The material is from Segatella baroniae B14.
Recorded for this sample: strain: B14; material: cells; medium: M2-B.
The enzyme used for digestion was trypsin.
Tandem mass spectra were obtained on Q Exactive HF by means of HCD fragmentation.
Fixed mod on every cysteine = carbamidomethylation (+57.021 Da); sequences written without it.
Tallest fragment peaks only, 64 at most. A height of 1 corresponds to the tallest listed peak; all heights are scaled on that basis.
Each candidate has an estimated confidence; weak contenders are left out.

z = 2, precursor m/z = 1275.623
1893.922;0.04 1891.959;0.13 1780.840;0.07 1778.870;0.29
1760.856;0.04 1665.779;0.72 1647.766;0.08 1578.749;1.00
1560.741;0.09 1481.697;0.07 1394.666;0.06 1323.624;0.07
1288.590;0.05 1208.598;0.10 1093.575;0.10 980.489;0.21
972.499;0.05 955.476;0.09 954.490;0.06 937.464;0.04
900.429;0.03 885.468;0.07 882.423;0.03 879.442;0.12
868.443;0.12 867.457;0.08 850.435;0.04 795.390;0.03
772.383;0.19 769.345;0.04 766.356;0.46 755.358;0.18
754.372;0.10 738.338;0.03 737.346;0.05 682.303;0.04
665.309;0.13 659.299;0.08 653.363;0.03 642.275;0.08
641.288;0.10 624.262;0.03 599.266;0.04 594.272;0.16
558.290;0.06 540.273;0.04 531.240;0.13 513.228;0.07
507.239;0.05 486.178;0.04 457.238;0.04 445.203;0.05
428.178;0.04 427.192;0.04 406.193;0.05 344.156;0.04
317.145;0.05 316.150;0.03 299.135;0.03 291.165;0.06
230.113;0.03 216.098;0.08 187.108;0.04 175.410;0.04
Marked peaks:
291.17,y3+ +GSK
406.19,y4+ +D
507.24,y5+ +T
594.27,y6+ +S
665.31,y7+ +A
766.36,y8+ +T
879.44,y9+ +I
980.49,y10+ +T
1093.58,y11+ +I
1208.60,y12+ +D
1323.62,y13+ +D
1394.67,y14+ +A
1481.70,y15+ +S
1578.75,y16+ +P
1665.78,y17+ +S
1778.87,y18+ +L
1891.96,y19+ +L
316.15,b3+ +DVT
531.24,b5+ +NT
659.30,b6+ +Q
772.38,b7+ +L
885.47,b8+ +L
972.50,b9+ +S
1560.74,y16-H2O+
1647.77,y17-H2O+
1760.86,y18-H2O+
937.46,y19-H2O++
513.23,b5-H2O+
641.29,b6-H2O+
642.28,b6-NH3+
754.37,b7-H2O+
755.36,b7-NH3+
867.46,b8-H2O+
868.44,b8-NH3+
954.49,b9-H2O+
955.48,b9-NH3+
187.11,a2+
216.10,int. TN
230.11,int. TQ
299.14,int. TNT-H2O
317.15,int. TNT
344.16,int. NTQ
445.20,int. TNTQ
457.24,int. NTQL
599.27,int. PSADDI
Proposed peptide: DVTNTQLLSPSADDITITASTDGSK
Probability: 99%
Also possible: -
Chemical formula: C105H176N28O45 | Bonds covered: 19 of 24 | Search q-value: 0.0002 | Species: Segatella baroniae